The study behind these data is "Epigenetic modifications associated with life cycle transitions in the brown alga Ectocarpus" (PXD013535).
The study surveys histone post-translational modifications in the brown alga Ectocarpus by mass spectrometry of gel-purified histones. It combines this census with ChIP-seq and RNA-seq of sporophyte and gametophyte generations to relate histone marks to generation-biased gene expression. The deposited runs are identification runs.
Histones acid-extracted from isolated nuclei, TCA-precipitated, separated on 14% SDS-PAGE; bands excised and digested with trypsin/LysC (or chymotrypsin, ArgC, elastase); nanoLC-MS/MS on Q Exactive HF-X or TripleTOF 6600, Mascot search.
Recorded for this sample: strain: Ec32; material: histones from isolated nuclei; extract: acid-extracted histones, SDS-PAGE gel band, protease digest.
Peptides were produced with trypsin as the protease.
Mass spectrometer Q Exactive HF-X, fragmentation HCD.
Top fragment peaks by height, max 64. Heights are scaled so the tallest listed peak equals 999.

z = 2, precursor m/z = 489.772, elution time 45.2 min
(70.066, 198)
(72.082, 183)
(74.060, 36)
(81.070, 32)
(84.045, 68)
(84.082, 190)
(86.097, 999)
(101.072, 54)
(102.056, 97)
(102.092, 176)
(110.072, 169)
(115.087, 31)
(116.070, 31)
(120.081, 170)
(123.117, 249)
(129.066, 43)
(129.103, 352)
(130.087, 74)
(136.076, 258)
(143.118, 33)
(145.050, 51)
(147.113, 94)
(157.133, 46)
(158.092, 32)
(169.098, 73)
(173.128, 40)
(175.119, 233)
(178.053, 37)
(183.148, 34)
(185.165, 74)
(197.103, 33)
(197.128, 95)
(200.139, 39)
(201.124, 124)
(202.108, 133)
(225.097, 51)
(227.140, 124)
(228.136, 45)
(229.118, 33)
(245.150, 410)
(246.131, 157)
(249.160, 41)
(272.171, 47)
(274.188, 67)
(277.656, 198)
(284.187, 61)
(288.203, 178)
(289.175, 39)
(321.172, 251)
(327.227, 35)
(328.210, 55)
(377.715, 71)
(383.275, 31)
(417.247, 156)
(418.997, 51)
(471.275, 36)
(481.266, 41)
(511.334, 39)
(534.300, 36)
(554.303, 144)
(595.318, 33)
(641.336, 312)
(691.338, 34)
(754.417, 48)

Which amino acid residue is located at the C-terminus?
R, arginine.

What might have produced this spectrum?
{"(pyro)-QLISHEIR": 0.99}

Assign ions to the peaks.
immonium L/I = 86.097, y5 = 641.336, y5^2 = 321.172, y1 = 175.119, y4^2 = 277.656, y2 = 288.203, immonium H = 110.072, y3 = 417.247, y4 = 554.303, int(IS) = 201.124, immonium E = 102.056, a2 = 197.128, y6^2 = 377.715, a1 = 84.045, immonium Q = 101.072, int(SH) = 225.097, y6 = 754.417, int(IS-CO) = 173.128, b6 = 691.338, int(SH-CO) = 197.103, y1-NH3 = 158.092